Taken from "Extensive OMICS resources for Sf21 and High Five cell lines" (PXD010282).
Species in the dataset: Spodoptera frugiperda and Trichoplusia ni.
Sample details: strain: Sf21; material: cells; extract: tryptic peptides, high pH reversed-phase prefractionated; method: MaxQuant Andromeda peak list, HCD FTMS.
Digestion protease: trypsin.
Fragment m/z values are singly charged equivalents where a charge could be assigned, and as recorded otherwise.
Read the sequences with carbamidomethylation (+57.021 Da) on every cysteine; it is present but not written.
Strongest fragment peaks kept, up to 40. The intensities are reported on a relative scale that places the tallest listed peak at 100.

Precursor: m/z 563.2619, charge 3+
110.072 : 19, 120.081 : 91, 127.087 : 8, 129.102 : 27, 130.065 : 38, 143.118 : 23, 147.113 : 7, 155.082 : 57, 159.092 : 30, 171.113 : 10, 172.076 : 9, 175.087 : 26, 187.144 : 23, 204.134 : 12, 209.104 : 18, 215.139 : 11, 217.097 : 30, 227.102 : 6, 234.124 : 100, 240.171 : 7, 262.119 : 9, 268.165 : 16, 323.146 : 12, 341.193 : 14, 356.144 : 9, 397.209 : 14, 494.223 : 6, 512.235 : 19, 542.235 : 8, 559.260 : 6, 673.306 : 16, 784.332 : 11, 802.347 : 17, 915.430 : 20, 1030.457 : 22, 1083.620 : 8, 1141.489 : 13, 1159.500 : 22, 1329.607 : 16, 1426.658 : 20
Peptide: NFPGIEDLENW(diox)HGK
Confidence: 0.90
Calculated mass: 1686.7638 Da; Mass error: +0.0 ppm; Matched intensity: 76%; Backbone bonds with an ion: 11 of 13; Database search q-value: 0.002; Measured neutral mass: 1686.764 Da
Peak identities: y1+ = 147.113, y2+ = 204.134, y3+ = 341.193, y4+ = 559.260, y5+ = 673.306, y6+ = 802.347, y7+ = 915.430, y8+ = 1030.457, y9+ = 1159.500, y11+ = 1329.607, y12+ = 1426.658, b2+ = 262.119, y1-H2O+ = 129.102, y4-NH3+ = 542.235, y6-H2O+ = 784.332, y9-H2O+ = 1141.489, a2+ = 234.124, internal PG-CO = 127.087, internal GI-CO = 143.118, internal PG = 155.082, internal GI = 171.113, internal PGI = 268.165, internal PGIE = 397.209, internal PGIED = 512.235, imm H = 110.072, imm F = 120.081, imm W = 159.092